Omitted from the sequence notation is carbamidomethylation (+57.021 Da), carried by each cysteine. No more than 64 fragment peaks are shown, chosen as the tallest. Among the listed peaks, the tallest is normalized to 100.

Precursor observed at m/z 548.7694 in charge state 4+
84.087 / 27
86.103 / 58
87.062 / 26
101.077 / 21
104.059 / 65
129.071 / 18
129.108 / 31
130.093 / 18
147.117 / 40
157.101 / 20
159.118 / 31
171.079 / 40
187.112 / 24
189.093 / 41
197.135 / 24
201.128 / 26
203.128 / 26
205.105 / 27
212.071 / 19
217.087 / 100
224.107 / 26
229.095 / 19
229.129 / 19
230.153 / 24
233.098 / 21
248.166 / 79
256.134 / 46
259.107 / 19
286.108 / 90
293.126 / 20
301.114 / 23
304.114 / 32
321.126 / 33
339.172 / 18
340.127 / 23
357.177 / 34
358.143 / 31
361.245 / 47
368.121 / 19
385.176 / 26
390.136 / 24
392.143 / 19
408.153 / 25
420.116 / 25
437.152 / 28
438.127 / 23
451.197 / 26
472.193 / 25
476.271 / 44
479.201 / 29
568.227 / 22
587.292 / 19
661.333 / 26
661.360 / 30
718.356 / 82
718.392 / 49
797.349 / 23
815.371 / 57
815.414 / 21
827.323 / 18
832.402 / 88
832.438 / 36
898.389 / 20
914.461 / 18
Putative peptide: TDSVSNGPSALTMVNGGQDLTK (prob. 90%)
Modifications: none
Chemical formula: C89H150N26O36S
Mass error: +2.7 ppm
Share of listed intensity explained: 49%
Bond coverage: 9 of 21
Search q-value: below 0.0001
Ion assignments: {"y1": 147.117, "y2": 248.166, "y3": 361.245, "y4": 476.271, "y6": 661.360, "y7": 718.356, "y8": 832.402, "b2": 217.087, "b3": 304.114, "y2-H2O": 230.153, "y5-NH3": 587.292, "y8-NH3": 815.371, "y9-NH3": 914.461, "b3-H2O": 286.108, "b4-H2O": 385.176, "b5-H2O": 472.193, "b9-H2O": 827.323, "b10-H2O": 898.389, "a2": 189.093, "internal NGG": 229.095, "internal TM": 233.098, "internal PSA": 256.134, "internal SNG": 259.107, "internal GQD": 301.114, "internal QDL": 357.177}

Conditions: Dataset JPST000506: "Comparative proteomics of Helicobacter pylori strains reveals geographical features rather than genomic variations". Sample details: organism: Helicobacter pylori. For digestion, trypsin was used.